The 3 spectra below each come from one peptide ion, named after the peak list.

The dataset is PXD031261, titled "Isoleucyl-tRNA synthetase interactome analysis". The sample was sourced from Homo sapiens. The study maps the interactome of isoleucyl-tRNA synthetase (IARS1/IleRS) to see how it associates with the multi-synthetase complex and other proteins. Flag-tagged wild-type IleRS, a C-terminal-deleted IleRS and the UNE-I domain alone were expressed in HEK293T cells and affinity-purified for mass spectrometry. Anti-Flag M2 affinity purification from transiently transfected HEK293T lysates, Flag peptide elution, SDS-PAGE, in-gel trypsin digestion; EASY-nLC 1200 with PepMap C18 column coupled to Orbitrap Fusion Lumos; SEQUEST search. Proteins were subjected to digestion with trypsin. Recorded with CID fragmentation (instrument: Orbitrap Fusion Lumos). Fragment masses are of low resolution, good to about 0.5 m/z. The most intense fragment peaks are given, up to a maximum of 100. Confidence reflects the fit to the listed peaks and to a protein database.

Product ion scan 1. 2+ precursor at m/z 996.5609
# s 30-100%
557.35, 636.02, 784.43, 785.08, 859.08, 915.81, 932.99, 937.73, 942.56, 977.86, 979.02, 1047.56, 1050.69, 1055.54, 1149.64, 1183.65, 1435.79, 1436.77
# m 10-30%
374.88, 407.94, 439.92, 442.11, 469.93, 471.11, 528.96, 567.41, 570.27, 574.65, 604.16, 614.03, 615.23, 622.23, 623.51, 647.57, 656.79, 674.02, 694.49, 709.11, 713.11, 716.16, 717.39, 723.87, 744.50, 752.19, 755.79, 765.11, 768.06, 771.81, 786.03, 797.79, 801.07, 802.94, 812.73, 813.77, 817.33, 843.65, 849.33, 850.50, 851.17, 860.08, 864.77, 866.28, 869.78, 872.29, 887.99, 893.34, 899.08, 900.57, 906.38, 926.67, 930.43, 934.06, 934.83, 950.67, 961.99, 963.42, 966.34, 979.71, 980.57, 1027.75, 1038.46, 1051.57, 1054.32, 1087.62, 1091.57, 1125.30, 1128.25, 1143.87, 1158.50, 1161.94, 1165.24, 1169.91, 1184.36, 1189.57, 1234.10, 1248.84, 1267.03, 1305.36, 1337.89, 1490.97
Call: YPLKEIVVIHQDPEALK
ID confidence: 0.90
Intensity explained: 19%; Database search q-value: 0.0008
Explained peaks: y5 557.35; b6 744.50; b7 843.65; b8 942.56; y9 1050.69; y9 M+1 1051.57; b9 1055.54; y10 1149.64; y11 1248.84; b12 1435.79; b12 M+1 1436.77; y13 1490.97

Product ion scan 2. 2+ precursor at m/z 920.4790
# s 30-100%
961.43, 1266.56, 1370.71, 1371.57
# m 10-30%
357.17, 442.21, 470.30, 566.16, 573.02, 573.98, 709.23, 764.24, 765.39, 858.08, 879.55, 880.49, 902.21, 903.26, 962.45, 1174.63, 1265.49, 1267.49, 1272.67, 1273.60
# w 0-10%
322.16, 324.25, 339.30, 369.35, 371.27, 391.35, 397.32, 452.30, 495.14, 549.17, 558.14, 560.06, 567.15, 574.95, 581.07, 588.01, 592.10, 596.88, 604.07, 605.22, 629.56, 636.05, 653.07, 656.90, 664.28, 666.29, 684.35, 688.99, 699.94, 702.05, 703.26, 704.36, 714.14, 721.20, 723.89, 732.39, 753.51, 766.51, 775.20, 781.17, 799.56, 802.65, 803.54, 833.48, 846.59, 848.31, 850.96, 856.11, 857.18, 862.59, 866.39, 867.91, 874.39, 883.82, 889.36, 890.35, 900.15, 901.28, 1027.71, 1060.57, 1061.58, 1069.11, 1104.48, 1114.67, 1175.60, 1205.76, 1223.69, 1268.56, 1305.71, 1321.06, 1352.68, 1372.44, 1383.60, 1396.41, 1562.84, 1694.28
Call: KEVIPVNVPEAQEEMK
ID confidence: 0.99
Intensity explained: 36%; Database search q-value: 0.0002
Explained peaks: b3-H2O 339.30; b3 357.17; a4 442.21; b4-H2O 452.30; b4 470.30; y5 664.28; b8-NH3 862.59; b8 879.55; b8 M+1 880.49; y8 961.43; y8 M+1 962.45; y9 1060.57; y10 1174.63; y10 M+1 1175.60; y11 1273.60; y12-H2O 1352.68; y12 1370.71; y12 M+1 1371.57; b14 1562.84

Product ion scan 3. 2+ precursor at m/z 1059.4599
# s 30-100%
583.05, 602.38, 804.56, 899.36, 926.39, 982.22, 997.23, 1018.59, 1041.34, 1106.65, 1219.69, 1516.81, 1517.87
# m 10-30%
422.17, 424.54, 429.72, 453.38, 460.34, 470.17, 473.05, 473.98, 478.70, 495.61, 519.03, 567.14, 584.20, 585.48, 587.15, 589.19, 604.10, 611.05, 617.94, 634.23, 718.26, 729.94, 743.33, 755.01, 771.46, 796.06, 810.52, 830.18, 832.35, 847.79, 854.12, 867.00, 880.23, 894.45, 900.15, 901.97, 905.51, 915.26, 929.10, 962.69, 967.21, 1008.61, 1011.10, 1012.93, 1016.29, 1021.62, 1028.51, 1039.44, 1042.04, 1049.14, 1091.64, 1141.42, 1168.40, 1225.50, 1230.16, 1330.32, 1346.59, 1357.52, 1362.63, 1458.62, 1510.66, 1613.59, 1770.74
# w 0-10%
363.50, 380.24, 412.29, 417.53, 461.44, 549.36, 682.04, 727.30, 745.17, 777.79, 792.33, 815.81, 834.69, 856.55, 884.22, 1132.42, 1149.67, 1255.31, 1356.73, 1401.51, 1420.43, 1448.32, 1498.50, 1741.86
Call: LSEGSQPAEEEEDQETPSR
ID confidence: 0.90
Intensity explained: 18%; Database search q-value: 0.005
Explained peaks: y4 460.34; b6-NH3 585.48; b6 602.38; y7 832.35; b9 899.36; b10 1028.51; y10 1219.69; y13 1516.81; y13 M+1 1517.87; b16-H2O 1741.86